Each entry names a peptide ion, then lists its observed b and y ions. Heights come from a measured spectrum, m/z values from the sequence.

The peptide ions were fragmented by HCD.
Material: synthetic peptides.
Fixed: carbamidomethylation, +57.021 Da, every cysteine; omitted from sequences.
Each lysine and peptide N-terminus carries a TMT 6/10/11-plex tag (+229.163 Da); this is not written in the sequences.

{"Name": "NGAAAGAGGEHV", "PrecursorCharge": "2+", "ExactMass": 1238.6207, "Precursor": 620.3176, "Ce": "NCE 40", "ions": [[255.145, 100, "y2"], [344.213, 21, "b1"], [384.188, 4, "y3"], [401.235, 15, "b2"], [441.209, 5, "y4"], [472.272, 35, "b3"], [498.231, 8, "y5"], [543.309, 59, "b4"], [561.778, 20, "b11(2+)"], [614.346, 42, "b5"], [626.289, 7, "y7"], [671.367, 50, "b6"], [697.326, 5, "y8"], [742.405, 34, "b7"], [799.426, 27, "b8"], [839.401, 5, "y10"], [856.447, 53, "b9"], [985.490, 72, "b10"]]}

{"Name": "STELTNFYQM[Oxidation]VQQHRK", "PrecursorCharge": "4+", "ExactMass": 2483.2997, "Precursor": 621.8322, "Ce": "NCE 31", "ions": [[266.692, 1, "y2(2+)"], [317.202, 2, "b1"], [335.222, 4, "y3(2+)"], [376.276, 18, "y1"], [399.251, 7, "y4(2+)"], [418.250, 5, "b2"], [433.910, 4, "y8(3+)"], [463.280, 23, "y5(2+)"], [488.264, 14, "y9(3+)"], [512.814, 31, "y6(2+)"], [537.287, 10, "y10(3+)"], [547.292, 68, "b3"], [575.302, 3, "y11(3+)"], [586.332, 90, "y7(2+)"], [650.361, 100, "y8(2+)"], [660.377, 75, "b4"], [723.375, 7, "y15(3+)"], [731.893, 94, "y9(2+)"], [761.424, 40, "b5"], [805.427, 32, "y10(2+)"], [862.449, 21, "y11(2+)"], [875.467, 78, "b6"], [912.972, 4, "y12(2+)"], [1022.536, 31, "b7"], [1185.599, 7, "b8"]]}

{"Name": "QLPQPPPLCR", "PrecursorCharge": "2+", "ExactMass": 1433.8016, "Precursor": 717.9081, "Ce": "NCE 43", "ions": [[175.119, 17, "y1"], [321.673, 2, "y5(2+)"], [335.150, 4, "y2"], [358.229, 100, "b1"], [370.200, 1, "y6(2+)"], [471.313, 41, "b2"], [545.286, 6, "y4"], [568.366, 3, "b3"], [642.339, 10, "y5"], [696.424, 20, "b4"], [739.392, 27, "y6"], [867.451, 2, "y7"], [964.503, 19, "y8"], [1077.587, 4, "y9"]]}

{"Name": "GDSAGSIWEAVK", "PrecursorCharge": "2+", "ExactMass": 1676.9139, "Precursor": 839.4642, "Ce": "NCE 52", "ions": [[287.192, 22, "b1"], [376.276, 35, "y1"], [402.219, 100, "b2"], [475.344, 8, "y2"], [489.251, 36, "b3"], [546.381, 5, "y3"], [560.288, 28, "b4"], [617.309, 40, "b5"], [675.424, 2, "y4"], [704.341, 47, "b6"], [817.425, 8, "b7"], [1003.505, 2, "b8"]]}

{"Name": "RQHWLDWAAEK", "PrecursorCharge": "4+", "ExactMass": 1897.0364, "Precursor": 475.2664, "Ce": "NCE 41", "ions": [[326.198, 10, "b3(2+)"], [376.276, 40, "y1"], [386.271, 3, "b1"], [419.238, 14, "b4(2+)"], [475.780, 11, "b5(2+)"], [505.318, 31, "y2"], [514.330, 2, "b2"], [533.293, 100, "b6(2+)"], [576.355, 25, "y3"], [626.333, 7, "b7(2+)"], [647.393, 2, "y4"], [651.389, 7, "b3"], [661.851, 2, "b8(2+)"], [837.468, 1, "b4"], [1065.579, 4, "b6"]]}

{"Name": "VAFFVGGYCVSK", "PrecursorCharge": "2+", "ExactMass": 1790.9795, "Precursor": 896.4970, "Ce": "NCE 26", "ions": [[329.239, 59, "b1"], [376.276, 28, "y1"], [400.276, 50, "b2"], [463.308, 33, "y2"], [547.344, 55, "b3"], [562.376, 11, "y3"], [694.413, 58, "b4"], [722.407, 21, "y4"], [793.481, 73, "b5"], [850.502, 20, "b6"], [885.470, 9, "y5"], [907.524, 9, "b7"], [942.492, 24, "y6"], [999.513, 100, "y7"], [1070.587, 17, "b8"], [1098.582, 43, "y8"], [1230.618, 11, "b9"], [1245.650, 39, "y9"], [1329.686, 14, "b10"], [1392.718, 34, "y10"], [1416.718, 12, "b11"], [1463.755, 53, "y11"]]}

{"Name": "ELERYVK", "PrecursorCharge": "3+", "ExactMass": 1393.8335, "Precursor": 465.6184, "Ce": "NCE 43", "ions": [[359.213, 44, "b1"], [376.276, 100, "y1"], [379.224, 32, "b4(2+)"], [397.758, 13, "y4(2+)"], [460.756, 8, "b5(2+)"], [462.279, 2, "y5(2+)"], [472.297, 41, "b2"], [475.344, 45, "y2"], [510.290, 4, "b6(2+)"], [518.821, 13, "y6(2+)"], [601.339, 32, "b3"], [638.407, 26, "y3"]]}

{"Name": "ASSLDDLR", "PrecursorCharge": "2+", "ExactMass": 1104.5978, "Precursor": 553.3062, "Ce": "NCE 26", "ions": [[175.119, 4, "y1"], [288.203, 100, "y2"], [301.207, 2, "b1"], [403.230, 9, "y3"], [588.355, 1, "b4"], [703.382, 12, "b5"], [805.405, 2, "y7"], [818.409, 94, "b6"], [931.493, 4, "b7"]]}